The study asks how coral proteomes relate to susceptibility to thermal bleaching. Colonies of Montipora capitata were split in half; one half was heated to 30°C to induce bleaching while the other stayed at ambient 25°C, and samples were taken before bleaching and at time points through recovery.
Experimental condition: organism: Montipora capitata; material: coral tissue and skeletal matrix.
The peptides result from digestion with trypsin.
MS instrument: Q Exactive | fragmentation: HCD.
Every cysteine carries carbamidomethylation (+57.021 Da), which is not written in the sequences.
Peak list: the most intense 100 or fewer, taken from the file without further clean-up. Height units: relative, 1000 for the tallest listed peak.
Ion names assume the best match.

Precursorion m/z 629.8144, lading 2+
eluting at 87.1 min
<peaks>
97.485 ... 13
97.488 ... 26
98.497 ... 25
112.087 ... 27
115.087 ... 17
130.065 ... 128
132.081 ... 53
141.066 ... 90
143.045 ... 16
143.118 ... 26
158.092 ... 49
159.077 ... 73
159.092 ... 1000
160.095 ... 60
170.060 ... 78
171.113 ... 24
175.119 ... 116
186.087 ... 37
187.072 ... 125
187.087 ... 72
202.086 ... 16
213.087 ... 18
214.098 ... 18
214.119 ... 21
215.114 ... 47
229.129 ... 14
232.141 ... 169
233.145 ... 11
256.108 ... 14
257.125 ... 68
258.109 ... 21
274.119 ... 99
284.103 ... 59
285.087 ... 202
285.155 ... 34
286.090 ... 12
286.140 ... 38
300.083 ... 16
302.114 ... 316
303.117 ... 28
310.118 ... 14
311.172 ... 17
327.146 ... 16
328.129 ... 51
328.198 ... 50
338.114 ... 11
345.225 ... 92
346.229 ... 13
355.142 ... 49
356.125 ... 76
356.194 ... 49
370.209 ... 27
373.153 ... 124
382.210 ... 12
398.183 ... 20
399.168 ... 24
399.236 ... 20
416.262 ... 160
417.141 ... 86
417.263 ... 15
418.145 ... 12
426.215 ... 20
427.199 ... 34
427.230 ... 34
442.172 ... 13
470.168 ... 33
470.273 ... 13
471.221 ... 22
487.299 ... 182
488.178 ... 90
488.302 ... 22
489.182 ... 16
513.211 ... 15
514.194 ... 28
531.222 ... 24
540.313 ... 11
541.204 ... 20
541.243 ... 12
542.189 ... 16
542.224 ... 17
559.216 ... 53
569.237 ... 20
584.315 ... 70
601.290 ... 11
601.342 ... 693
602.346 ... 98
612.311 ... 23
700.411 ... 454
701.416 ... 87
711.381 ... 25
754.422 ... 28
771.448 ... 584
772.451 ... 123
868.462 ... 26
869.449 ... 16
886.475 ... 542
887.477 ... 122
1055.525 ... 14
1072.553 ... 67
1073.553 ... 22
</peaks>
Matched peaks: 175.119 (y1); 232.141 (y2); 345.225 (y3); 416.262 (y4); 487.299 (y5); 601.342 (y6); 700.411 (y7); 771.448 (y8); 886.475 (y9); 1072.553 (y10); 187.072 (b2); 373.153 (b3); 488.178 (b4); 559.216 (b5); 158.092 (y1-NH3); 215.114 (y2-NH3); 328.198 (y3-NH3); 399.236 (y4-NH3); 470.273 (y5-NH3); 584.315 (y6-NH3); 754.422 (y8-NH3); 868.462 (y9-H2O); 869.449 (y9-NH3); 1055.525 (y10-NH3); 355.142 (b3-H2O); 470.168 (b4-H2O); 541.204 (b5-H2O); 159.077 (a2); 531.222 (a5); 143.118 (int. AV-CO); 171.113 (int. AV); 186.087 (int. NA); 214.119 (int. VN); 257.125 (int. NAA); 274.119 (int. DW-CO); 285.155 (int. AVN); 286.140 (int. DAV); 302.114 (int. DW); 356.194 (int. AVNA); 370.209 (int. NAAI); 417.141 (int. DWD); 112.087 (immonium R-NH3); 159.092 (immonium W); 160.095 (immonium W iso1); 233.145 (y2 iso1); 303.117 (int. DW iso1); 346.229 (y3 iso1); 417.263 (y4 iso1); 418.145 (int. DWD iso1); 488.302 (y5 iso1); 489.182 (b4 iso1); 602.346 (y6 iso1); 701.416 (y7 iso1); 772.451 (y8 iso1); 887.477 (y9 iso1); 1073.553 (y10 iso1)
Proposed peptide: ADWDAVNAAIGR
Est. probability: 50%
Alternatives: ADWDAVNAALGR (confidence 50%)
Leucine and isoleucine cannot be told apart here.